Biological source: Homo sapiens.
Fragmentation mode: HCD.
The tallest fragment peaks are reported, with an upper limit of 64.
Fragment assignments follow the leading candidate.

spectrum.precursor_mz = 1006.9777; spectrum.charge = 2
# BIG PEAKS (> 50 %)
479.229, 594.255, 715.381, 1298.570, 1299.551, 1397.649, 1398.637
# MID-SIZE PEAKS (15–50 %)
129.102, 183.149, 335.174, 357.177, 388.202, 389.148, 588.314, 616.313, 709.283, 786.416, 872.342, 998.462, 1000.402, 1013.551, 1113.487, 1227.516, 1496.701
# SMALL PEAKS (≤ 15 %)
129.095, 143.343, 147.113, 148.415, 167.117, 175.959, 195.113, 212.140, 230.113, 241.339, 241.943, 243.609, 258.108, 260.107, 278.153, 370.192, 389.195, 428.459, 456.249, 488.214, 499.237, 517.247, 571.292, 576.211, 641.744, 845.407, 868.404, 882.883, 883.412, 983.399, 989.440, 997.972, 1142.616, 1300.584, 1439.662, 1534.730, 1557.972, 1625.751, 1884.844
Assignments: [(147.113, "y1 +K"), (278.153, "y2 +M"), (335.174, "y3 +G"), (479.229, "y5 +GS"), (594.255, "y6 +D"), (709.283, "y7 +D"), (872.342, "y8 +Y"), (1000.402, "y9 +Q"), (1113.487, "y10 +L"), (1227.516, "y11 +N"), (1298.570, "y12 +A"), (1397.649, "y13 +V"), (1496.701, "y14 +V"), (1625.751, "y15 +E"), (1884.844, "y17 +MQ"), (388.202, "b3 +KMQ"), (517.247, "b4 +E"), (616.313, "b5 +V"), (715.381, "b6 +V"), (786.416, "b7 +A"), (1013.551, "b9 +NL"), (1534.730, "b13"), (868.404, "b16^2 +GSG"), (129.102, "y1-18"), (370.192, "b3-18"), (499.237, "b4-18"), (588.314, "a5"), (997.972, "p-18^2"), (998.462, "p-17^2"), (230.113, "internal QE-28"), (258.108, "internal QE"), (260.107, "internal MQ"), (357.177, "internal QEV"), (389.148, "internal MQE"), (456.249, "internal QEVV"), (488.214, "internal MQEV")]
What it could be: {"KMQEVVANLQYDDGSGMK": 0.99}
Mods: none; Precursor error: +3.2 ppm; Matched intensity: 76%; Source protein: DNA damage-binding protein 1 (DDB1, Q16531); Protein positions: 1104-1121